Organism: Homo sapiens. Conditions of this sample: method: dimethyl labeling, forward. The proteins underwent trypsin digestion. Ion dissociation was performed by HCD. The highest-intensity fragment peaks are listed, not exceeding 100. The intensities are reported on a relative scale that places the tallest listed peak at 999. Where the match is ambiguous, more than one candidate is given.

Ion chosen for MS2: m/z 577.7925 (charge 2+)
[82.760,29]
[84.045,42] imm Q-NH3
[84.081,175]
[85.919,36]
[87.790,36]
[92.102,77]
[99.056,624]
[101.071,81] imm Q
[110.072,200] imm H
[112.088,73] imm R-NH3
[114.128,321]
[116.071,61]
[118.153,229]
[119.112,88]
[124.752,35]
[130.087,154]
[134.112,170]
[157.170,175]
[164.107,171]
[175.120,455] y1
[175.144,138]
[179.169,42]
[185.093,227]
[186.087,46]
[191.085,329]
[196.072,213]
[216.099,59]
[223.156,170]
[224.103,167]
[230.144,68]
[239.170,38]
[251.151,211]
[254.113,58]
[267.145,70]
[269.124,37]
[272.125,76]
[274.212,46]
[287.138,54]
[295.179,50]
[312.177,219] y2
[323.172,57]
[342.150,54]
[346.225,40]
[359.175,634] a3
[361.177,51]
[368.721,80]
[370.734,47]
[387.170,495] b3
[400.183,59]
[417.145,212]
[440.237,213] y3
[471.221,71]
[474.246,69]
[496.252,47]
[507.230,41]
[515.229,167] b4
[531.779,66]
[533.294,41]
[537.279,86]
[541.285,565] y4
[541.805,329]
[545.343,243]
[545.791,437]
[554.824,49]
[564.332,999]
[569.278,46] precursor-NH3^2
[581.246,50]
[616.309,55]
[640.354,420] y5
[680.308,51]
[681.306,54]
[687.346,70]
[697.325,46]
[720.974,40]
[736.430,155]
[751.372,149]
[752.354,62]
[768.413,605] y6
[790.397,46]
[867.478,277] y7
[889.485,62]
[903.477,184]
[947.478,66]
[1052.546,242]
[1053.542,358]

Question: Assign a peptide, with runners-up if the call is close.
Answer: (ac)-MNVQVTQHR
Confidence in the match: 0.99

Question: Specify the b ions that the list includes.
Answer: b3 and b4.

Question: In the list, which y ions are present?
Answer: y1, y2, y3, y4, y5, y6 and y7.